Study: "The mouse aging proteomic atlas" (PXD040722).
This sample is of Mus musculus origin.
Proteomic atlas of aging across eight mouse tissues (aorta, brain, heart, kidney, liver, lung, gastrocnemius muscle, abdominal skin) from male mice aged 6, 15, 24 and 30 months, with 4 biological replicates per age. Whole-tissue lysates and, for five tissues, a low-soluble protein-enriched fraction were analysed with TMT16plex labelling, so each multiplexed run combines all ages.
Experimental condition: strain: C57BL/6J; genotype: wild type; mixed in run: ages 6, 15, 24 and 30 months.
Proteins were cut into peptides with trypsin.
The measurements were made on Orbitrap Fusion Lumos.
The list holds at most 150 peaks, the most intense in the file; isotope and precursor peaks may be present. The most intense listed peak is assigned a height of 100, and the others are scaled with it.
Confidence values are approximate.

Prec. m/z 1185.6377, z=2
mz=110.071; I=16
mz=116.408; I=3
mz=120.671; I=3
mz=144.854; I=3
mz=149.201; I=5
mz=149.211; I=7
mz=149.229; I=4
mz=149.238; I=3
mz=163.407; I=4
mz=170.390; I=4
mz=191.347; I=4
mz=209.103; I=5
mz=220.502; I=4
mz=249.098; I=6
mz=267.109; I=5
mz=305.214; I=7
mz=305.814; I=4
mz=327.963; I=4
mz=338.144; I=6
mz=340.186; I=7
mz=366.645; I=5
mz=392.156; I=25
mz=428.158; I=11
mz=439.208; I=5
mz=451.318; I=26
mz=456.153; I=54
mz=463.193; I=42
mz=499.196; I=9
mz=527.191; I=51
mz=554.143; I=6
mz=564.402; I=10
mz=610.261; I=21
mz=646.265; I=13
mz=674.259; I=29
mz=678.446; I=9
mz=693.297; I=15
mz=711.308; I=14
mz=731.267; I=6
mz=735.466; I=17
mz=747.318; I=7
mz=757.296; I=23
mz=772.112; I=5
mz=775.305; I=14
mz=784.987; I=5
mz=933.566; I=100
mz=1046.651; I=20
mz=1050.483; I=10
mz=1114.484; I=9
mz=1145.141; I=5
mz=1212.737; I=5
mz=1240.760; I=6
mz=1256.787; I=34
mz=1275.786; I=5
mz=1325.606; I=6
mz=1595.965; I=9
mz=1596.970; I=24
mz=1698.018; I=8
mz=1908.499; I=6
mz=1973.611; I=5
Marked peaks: [(451.318, "y1"), (564.402, "y2"), (678.446, "y3"), (735.466, "y4"), (933.566, "y6"), (1046.651, "y7"), (1256.787, "y9"), (1595.965, "y12"), (456.153, "b3"), (527.191, "b4"), (674.259, "b5"), (775.305, "b6"), (1114.484, "b9"), (392.156, "b3-CH4SO"), (463.193, "b4-CH4SO"), (610.261, "b5-CH4SO"), (711.308, "b6-CH4SO"), (757.296, "b6-H2O"), (1050.483, "b9-CH4SO"), (428.158, "a3"), (499.196, "a4"), (646.265, "a5"), (209.103, "internal HA"), (249.098, "internal EH-H2O"), (267.109, "internal EH"), (338.144, "internal EHA"), (340.186, "internal PLE"), (110.071, "imm(H)"), (305.214, "whole tag")]
Call: [Acetyl]-M[Oxidation]EHAFTPLEPLLPTGNLK[TMTpro] - 99%
Chemical formula: C102[13C]7H173N23[15N]2O31S
Precursor mass error: -0.7 ppm
Share of listed intensity explained: 77%
Bonds covered: 11 of 17
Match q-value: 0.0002
Protein match: Thiamine pyrophosphokinase 1 (Tpk1, Q9R0M5)
Location: 1-18
Measured neutral mass: 2369.261 Da